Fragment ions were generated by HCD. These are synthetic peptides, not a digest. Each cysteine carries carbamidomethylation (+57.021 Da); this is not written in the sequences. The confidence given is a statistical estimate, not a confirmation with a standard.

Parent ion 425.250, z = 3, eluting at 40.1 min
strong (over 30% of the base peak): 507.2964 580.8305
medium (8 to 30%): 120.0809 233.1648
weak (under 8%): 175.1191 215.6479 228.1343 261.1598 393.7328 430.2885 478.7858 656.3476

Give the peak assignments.
120.0809 immonium F
175.1191 y_1
215.6479 y_3++
228.1343 internal-GGL
233.1648 a_2
261.1598 b_2
393.7328 y_6++
430.2885 y_3
478.7858 y_8++
507.2964 y_9++
580.8305 y_10++
656.3476 y_5-NH3

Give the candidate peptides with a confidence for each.
LFGGLIQDVRR, 99%